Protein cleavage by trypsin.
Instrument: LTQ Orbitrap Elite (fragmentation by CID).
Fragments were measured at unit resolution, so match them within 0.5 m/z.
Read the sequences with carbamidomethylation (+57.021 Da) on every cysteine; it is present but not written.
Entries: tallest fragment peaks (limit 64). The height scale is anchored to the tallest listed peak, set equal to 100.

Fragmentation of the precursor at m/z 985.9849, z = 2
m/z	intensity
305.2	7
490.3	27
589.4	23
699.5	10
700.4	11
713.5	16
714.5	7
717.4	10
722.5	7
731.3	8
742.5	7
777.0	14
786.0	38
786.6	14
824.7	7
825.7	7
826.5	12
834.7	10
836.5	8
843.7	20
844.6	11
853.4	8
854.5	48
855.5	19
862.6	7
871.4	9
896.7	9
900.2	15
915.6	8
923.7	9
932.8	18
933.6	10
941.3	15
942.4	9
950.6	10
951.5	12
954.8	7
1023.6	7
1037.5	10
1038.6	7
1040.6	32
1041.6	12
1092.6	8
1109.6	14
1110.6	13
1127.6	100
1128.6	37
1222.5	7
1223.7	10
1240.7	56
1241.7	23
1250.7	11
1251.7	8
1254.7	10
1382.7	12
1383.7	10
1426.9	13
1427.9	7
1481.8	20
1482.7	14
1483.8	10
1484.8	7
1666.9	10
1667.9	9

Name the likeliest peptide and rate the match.
ATIDSGWLSADHQVGQTGK
Posterior probability: 99%
Lower-ranked matches: -

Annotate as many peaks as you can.
305.2 = y3, 490.3 = y5, 589.4 = y6, 699.5 = y7-H2O, 700.4 = y7-NH3, 713.5 = b7-H2O, 714.5 = b7-H2O+i, 717.4 = y7, 731.3 = b7, 742.5 = y14^2, 777.0 = y15-H2O^2, 786.0 = y15^2, 826.5 = b8-H2O, 836.5 = y8-H2O, 843.7 = y16^2, 854.5 = y8, 855.5 = y8+i, 900.2 = y17^2, 950.6 = y18^2, 951.5 = y9-H2O, 1023.6 = y10-NH3, 1040.6 = y10, 1041.6 = y10+i, 1109.6 = y11-H2O, 1127.6 = y11, 1128.6 = y11+i, 1222.5 = y12-H2O, 1223.7 = y12-NH3, 1240.7 = y12, 1241.7 = y12+i, 1254.7 = b12, 1382.7 = b13, 1383.7 = b13+i, 1426.9 = y13, 1427.9 = y13+i, 1481.8 = b14, 1482.7 = b14+i, 1483.8 = y14, 1484.8 = y14+i, 1666.9 = b16, 1667.9 = b16+i